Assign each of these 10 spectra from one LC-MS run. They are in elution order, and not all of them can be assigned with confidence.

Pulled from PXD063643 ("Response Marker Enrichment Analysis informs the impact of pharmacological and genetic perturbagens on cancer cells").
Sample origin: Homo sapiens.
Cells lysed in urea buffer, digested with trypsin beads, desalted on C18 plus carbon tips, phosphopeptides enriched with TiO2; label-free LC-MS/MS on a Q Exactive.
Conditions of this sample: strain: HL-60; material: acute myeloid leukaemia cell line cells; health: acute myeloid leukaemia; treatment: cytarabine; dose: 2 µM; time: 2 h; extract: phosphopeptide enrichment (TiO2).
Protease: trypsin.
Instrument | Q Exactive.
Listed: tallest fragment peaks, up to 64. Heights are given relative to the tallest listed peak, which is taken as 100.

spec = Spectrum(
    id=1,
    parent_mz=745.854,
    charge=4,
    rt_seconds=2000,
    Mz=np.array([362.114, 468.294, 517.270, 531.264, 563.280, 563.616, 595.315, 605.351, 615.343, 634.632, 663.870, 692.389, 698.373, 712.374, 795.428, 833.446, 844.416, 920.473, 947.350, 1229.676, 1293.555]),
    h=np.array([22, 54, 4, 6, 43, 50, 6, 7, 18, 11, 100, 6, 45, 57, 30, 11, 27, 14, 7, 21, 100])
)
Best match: AFKPEETSSNSDPPS[Phospho]PPVLNNSHPVPR
Match confidence: good, 90%
PTMs: phosphorylation on S15
Share of listed intensity explained: 84%
Organism: Homo sapiens
Ions assigned: int(PPS[Phospho]) 362.114, y4 468.294, y9++ 517.270, y15+++ 563.280, y15+++ isotope 563.616, y5 605.351, y11++ 615.343, y12++ 663.870, y6 692.389, y13-H3PO4++ 698.373, y15-H3PO4++ 795.428, y15++ 844.416, y8 920.473, y11 1229.676, b12 1293.555

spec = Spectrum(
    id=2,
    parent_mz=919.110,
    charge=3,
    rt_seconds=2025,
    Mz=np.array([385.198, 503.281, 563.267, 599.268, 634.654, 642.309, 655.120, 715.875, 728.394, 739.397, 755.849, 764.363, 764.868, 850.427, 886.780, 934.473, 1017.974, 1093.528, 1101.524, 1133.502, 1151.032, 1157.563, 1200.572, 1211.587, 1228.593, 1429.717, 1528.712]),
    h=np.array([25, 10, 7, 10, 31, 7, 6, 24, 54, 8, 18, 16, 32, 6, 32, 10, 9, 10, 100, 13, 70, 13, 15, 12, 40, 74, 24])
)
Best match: VKVEPADSVESSPPSITHS[Phospho]PQNELK
Match confidence: good, 85%
Next best: something else (speculative, 15%)
PTMs: phosphorylation on S19
Share of listed intensity explained: 28%
Organism: Homo sapiens
Ions assigned: y4 503.281, int(PADSVE) 599.268, y6 728.394, b7 739.397, y13-NH3++ 755.849, y13++ 764.363, y8-H3PO4 934.473, y9 1133.502, b12-NH3 1211.587, b12 1228.593

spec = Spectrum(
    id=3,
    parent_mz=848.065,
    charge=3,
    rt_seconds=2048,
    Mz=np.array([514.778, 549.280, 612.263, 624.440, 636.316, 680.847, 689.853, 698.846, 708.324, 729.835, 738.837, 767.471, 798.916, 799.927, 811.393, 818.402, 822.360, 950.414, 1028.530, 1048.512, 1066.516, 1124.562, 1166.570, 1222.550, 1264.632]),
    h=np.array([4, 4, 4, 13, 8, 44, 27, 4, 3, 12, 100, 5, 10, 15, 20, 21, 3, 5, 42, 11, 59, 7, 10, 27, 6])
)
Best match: KAPAGQEEPGTPPSS[Phospho]PLSAEQLDR
Match confidence: tentative, 55%
Next best: something else (tentative, 45%)
Ions assigned: y9++ 514.778, y10-H3PO4++ 549.280, int(PAGQEE) 612.263, y13-H3PO4++ 689.853, y13-H2O++ 729.835, y13++ 738.837, b8 811.393, y7 818.402, y9 1028.530, b11-H2O 1048.512, b11 1066.516

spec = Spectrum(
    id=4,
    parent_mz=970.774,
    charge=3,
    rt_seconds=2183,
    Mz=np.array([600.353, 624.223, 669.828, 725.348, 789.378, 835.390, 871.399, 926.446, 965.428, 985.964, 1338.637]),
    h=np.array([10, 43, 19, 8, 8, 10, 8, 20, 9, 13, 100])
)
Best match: TQSGSSLS[Phospho]LASAATTEPESVHSGGTPSQR
Match confidence: speculative, 10%
Next best: TQSGSS[Phospho]LSLASAATTEPESVHSGGTPSQR (speculative, 10%); TQSGSSLSLAS[Phospho]AATTEPESVHSGGTPSQR (speculative, 10%); TQS[Phospho]GSSLSLASAATTEPESVHSGGTPSQR (speculative, 10%); something else (tentative, 60%)
Ions assigned (top candidate): y13++ 669.828, y14-H2O++ 725.348, y8 789.378, y16++ 835.390, y9 926.446, y13 1338.637

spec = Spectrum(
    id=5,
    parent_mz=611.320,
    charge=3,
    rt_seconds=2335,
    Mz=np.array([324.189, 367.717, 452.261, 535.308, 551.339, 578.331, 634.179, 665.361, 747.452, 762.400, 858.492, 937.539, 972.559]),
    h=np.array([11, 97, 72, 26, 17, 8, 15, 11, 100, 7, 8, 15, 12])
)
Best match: S[Phospho]PLLAGGSPPQPVVPAHK
Match confidence: fair, 65%
Next best: SPLLAGGS[Phospho]PPQPVVPAHK (speculative, 25%)
Organism: Homo sapiens
Ions assigned (top candidate): y4 452.261, y10++ 535.308, y5 551.339, b7-H3PO4 578.331, b8-H3PO4 665.361, y7 747.452, b9-H3PO4 762.400, y8-NH3 858.492, y9 972.559

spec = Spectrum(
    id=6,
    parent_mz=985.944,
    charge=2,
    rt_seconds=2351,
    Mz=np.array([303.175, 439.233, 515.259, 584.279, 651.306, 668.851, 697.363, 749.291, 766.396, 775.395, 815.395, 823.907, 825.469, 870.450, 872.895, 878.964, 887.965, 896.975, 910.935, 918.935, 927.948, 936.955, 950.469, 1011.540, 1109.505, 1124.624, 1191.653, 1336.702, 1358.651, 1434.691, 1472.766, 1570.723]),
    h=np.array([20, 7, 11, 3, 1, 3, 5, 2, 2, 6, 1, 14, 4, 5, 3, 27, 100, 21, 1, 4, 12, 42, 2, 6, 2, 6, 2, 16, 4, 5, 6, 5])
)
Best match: KPSGS[Phospho]PDLWKLS[Phospho]PDQR
Match confidence: good, 85%
Next best: KPS[Phospho]GSPDLWKLS[Phospho]PDQR (speculative, 15%)
PTMs: phosphorylation on S5 and phosphorylation on S12
Share of listed intensity explained: 43%
Organism: Homo sapiens
Ions assigned (top candidate): y2 303.175, b5-H3PO4 439.233, y4 515.259, y5-H3PO4 584.279, b7-H3PO4 651.306, y11-H3PO4++ 668.851, y6-H3PO4 697.363, b7 749.291, y7-H3PO4 825.469, y15-H3PO4++ 872.895, p-H3PO4++ 936.955, b9-H3PO4 950.469, y8-H3PO4 1011.540, y8 1109.505, y9-H3PO4 1124.624, b11-H3PO4 1191.653, y11-H3PO4 1336.702, b12-H3PO4 1358.651, y11 1434.691, b14-H3PO4 1570.723

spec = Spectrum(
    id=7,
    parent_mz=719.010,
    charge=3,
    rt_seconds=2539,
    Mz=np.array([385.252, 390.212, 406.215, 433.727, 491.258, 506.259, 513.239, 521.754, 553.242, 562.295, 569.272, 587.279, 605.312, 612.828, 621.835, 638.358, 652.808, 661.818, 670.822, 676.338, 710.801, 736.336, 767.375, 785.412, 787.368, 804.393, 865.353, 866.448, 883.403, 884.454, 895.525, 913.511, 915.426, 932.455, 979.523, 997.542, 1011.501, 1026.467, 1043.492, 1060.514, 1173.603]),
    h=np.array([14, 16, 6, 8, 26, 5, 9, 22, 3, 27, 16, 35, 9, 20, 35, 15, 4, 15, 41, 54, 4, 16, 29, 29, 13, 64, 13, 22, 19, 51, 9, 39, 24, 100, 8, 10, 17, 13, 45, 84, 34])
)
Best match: LS[Phospho]PGSYPTVIQQQNATSQR
Match confidence: fair, 65%
Next best: LSPGS[Phospho]YPTVIQQQNATSQR (speculative, 30%)
Organism: Homo sapiens
Ions assigned (top candidate): y3 390.212, y4 491.258, y9-H2O++ 521.754, y5 562.295, b6-H3PO4 587.279, y6 676.338, y7-NH3 787.368, y7 804.393, b8-H2O 865.353, b9-H3PO4 884.454, y8-NH3 915.426, y8 932.455, b10-H3PO4 997.542, y9-NH3 1043.492, y9 1060.514, y10 1173.603

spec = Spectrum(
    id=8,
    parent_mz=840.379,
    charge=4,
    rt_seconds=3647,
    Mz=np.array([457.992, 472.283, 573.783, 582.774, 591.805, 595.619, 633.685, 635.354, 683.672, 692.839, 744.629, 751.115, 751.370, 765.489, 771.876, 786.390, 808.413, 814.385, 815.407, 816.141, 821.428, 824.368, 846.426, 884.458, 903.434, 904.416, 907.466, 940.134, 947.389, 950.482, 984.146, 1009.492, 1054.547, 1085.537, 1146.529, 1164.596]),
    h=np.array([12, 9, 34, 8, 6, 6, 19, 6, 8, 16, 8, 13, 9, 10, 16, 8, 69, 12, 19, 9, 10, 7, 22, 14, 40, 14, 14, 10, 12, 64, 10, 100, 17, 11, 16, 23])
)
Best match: S[Phospho]GSTES[Phospho]LNPRPQTTISPADLHGMWYPTVR
Match confidence: speculative, 10%
Next best: S[Phospho]GS[Phospho]TESLNPRPQTTISPADLHGMWYPTVR (speculative, 10%); SGS[Phospho]TES[Phospho]LNPRPQTTISPADLHGMWYPTVR (speculative, 10%); S[Phospho]GST[Phospho]ESLNPRPQTTISPADLHGMWYPTVR (speculative, 5%); something else (fair, 65%)
Ions assigned (top candidate): y4 472.283, y9++ 573.783, y5 635.354, y13++ 771.876, y21+++ 808.413, y14++ 815.407, y6 821.428, y22+++ 846.426, y8 1009.492, y19++ 1085.537, y9 1146.529

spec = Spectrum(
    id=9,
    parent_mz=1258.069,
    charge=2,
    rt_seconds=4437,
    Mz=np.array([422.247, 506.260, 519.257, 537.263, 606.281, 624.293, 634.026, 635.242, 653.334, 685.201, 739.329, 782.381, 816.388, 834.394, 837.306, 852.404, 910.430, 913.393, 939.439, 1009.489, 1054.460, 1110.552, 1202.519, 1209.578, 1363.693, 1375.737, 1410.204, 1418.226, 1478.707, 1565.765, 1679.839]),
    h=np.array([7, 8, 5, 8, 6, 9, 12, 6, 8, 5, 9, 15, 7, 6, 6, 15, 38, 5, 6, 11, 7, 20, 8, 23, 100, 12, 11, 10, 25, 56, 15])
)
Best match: [Gln->pyro-Glu]-QKS[Phospho]LDSDLSDGPVTVQEFMEVK
Match confidence: good, 90%
Next best: [Gln->pyro-Glu]-QKSLDS[Phospho]DLSDGPVTVQEFMEVK (speculative, 10%)
PTMs: cyclisation to pyroglutamate on the N-terminus and phosphorylation on S3
Share of listed intensity explained: 74%
Organism: Homo sapiens
Ions assigned (top candidate): b4-H3PO4 422.247, y4 506.260, b5-H3PO4 537.263, b6-H3PO4 624.293, b5 635.242, y5 653.334, b7-H3PO4 739.329, y6 782.381, b7 837.306, b8-H3PO4 852.404, y7 910.430, b9-H3PO4 939.439, y8 1009.489, b10-H3PO4 1054.460, y9 1110.552, y12 1363.693, y13 1478.707, y14 1565.765

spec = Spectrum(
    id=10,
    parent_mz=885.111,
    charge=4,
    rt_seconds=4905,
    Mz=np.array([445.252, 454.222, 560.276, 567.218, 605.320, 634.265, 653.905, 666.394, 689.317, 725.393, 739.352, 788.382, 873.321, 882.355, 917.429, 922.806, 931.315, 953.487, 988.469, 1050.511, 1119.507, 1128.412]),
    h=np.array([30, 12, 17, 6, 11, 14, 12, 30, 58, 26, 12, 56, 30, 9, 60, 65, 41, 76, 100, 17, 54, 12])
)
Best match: QQFHSKPVDS[Phospho]DS[Phospho]DDDPLEAFMAEVEDQAAR
Match confidence: tentative, 60%
Next best: QQFHS[Phospho]KPVDS[Phospho]DSDDDPLEAFMAEVEDQAAR (speculative, 15%); QQFHS[Phospho]KPVDSDS[Phospho]DDDPLEAFMAEVEDQAAR (speculative, 15%)
Organism: Homo sapiens
Ions assigned (top candidate): y4 445.252, y5 560.276, y6 689.317, b6-NH3 739.352, y7 788.382, y8 917.429, b15-NH3++ 922.806, b15++ 931.315, y9 988.469, y10 1119.507